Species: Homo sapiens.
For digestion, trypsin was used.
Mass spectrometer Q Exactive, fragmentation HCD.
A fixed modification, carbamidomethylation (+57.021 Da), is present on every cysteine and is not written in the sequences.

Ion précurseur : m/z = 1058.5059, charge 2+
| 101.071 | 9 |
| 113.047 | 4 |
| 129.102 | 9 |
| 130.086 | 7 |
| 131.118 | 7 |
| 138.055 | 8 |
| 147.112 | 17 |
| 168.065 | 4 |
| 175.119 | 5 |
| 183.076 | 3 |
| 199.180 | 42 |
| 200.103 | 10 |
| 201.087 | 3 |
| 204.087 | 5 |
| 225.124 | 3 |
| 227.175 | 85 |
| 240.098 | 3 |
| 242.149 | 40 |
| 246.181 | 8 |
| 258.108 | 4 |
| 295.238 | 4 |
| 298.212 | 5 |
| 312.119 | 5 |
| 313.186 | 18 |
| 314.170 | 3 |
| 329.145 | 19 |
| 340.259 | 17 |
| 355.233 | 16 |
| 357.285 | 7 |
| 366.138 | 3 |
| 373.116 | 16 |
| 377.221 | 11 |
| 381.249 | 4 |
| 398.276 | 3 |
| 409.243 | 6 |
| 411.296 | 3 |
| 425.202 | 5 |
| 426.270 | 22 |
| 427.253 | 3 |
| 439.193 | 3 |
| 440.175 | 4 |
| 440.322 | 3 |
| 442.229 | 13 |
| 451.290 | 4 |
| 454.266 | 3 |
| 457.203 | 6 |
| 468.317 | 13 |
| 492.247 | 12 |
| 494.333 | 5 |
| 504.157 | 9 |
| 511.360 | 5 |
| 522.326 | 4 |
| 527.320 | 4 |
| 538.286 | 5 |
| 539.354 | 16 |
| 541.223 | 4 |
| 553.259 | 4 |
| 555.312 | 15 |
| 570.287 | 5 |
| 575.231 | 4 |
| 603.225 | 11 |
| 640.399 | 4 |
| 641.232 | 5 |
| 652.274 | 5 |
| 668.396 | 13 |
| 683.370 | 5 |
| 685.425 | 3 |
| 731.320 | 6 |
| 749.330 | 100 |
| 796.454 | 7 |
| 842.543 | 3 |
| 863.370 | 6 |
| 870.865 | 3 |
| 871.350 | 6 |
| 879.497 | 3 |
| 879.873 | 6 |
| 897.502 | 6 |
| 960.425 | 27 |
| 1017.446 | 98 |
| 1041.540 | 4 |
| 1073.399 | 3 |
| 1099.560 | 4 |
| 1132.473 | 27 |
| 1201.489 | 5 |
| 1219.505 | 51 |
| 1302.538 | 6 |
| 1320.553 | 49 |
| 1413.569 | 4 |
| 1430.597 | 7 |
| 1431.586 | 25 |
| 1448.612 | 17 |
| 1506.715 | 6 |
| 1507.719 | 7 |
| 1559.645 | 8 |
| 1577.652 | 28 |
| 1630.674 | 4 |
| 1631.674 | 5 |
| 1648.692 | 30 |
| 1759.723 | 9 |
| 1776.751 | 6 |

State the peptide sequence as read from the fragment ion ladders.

At charge 2+, a precursor m/z of 1058.5059 gives a neutral mass of 2114.997 Da.

Stepping through the y ions from the C-terminus, beginning from water plus a proton (19.018):
y1 147.112: +128.094 = K
y2 246.181: +99.069 = V
y3 377.221: +131.040 = M
y4 492.247: +115.026 = D
y5 652.274: +160.027 = C(+57.02)
y6 749.330: +97.056 = P
y7 863.370: +114.040 = N
y8 960.425: +97.055 = P
y9 1017.446: +57.021 = G
y10 1132.473: +115.027 = D
y11 1219.505: +87.032 = S
y12 1320.553: +101.048 = T
y13 1448.612: +128.059 = Q
y14 1577.652: +129.040 = E
y15 1648.692: +71.040 = A
y16 1776.751: +128.059 = Q
Step from the last y ion to MH+: 339.25 = residues not identified by this step

b series, read from the N-terminus, beginning at a proton (1.007):
b2 227.175: +226.168 = possibly L/I + L/I
b3 340.259: +113.084 = L/I
b4 468.317: +128.058 = Q
b5 539.354: +71.037 = A
b6 668.396: +129.042 = E
b7 796.454: +128.058 = Q
b8 897.502: +101.048 = T
b10 1099.560: +202.058 = maybe A + M, or D + S; order not shown

Together the steps give [226.168]LQAEQTSDGPNPCDMVK, with each open stretch written as its mass. L is written for L/I.

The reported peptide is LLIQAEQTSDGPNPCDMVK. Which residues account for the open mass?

LL accounts for the 226.168 gap (calc. 226.168).
The peptide's calculated mass is 2114.998 Da.

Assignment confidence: 99%
Matched peaks: y6 (749.33), y9 (1017.45), b2 (227.18), y11 (1219.51), y12 (1320.55), a2 (199.18), int(IQ) (242.15), y15 (1648.69), y14 (1577.65), y8 (960.43), y10 (1132.47), y13-NH3 (1431.59), int(LIQA) (426.27), int(QAE) (329.15), int(IQA) (313.19), y13 (1448.61), y1 (147.11), b3 (340.26), b5 (539.35), int(LIQ) (355.23), int(PCD) (373.12), int(IQAE) (442.23), b4 (468.32), b6 (668.40), y4 (492.25), y3 (377.22), int(PCDMV) (603.23), int(QA) (200.10), immonium Q (101.07), y1-H2O (129.10), y16-NH3 (1759.72), int(PCDM) (504.16), y2 (246.18), y14-H2O (1559.65), y1-NH3 (130.09), b7 (796.45), y13-H2O (1430.60), y16-H2O²⁺ (879.87), y16 (1776.75), y7 (863.37), b8 (897.50), y6-H2O (731.32), y12-H2O (1302.54), int(QAEQ) (457.20), y15-NH3 (1631.67), a5 (511.36), y5 (652.27), y11-H2O (1201.49), y15-H2O (1630.67), b4-NH3 (451.29), int(EQ) (258.11), b10 (1099.56), b5-NH3 (522.33), a6 (640.40), int(EQ-H2O) (240.10), int(AE) (201.09), a4 (440.32), b8-H2O (879.50), int(AE-H2O) (183.08)